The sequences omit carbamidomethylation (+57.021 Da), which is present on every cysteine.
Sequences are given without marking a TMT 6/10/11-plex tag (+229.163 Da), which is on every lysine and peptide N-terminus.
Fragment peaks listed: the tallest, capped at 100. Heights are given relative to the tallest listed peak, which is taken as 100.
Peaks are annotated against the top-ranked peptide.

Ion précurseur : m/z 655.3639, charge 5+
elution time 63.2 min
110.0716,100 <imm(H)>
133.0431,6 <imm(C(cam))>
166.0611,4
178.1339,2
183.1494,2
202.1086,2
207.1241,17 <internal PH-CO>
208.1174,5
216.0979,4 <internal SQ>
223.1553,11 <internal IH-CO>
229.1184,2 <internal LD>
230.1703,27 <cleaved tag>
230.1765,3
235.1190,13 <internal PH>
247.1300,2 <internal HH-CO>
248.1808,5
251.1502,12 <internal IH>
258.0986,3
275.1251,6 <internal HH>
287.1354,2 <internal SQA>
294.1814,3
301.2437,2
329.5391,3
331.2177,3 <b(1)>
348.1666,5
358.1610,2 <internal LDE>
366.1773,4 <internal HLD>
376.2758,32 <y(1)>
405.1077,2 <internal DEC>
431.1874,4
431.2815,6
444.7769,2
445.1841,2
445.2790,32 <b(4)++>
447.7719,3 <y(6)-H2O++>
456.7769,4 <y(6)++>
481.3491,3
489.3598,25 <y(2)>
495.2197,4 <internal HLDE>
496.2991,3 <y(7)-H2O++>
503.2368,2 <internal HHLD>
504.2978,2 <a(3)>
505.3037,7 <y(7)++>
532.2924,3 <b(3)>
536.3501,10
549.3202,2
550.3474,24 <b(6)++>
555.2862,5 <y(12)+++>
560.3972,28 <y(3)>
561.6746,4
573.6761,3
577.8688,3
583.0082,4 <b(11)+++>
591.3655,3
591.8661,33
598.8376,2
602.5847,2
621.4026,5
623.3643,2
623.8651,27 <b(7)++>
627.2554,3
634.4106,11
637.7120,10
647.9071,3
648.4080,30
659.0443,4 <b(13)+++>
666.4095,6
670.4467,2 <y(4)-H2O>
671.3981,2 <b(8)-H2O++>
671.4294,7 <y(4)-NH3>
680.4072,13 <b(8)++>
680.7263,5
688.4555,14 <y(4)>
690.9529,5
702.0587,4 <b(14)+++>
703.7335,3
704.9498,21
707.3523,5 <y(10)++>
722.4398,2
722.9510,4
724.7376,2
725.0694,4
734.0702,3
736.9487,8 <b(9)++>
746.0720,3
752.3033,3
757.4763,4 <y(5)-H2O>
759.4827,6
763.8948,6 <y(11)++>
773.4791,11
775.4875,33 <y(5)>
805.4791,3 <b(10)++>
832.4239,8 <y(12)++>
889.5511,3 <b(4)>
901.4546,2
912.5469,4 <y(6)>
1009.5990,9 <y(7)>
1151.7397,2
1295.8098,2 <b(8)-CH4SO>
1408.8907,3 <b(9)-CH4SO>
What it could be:
1. TSNKPLM[Oxidation]IIHHLDECPHSQALK (99%)
Modified residues: oxidation on M7
Formula: C135[13C]12H241N36[15N]3O40S2
Calculated mass: 3271.7778 Da
Share of listed intensity explained: 67%
Backbone bonds with an ion: 19 of 21
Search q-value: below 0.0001
Observed mass: 3271.783 Da
Order taken from the database: S2-N3, P5-L6

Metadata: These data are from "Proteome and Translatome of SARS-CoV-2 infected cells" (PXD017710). The origin of the sample is Homo sapiens. Conditions of this sample: run type: fraction series; material: cells; fraction: 6. Digestion protease: trypsin. Instrument and fragmentation method: Q Exactive HF, HCD.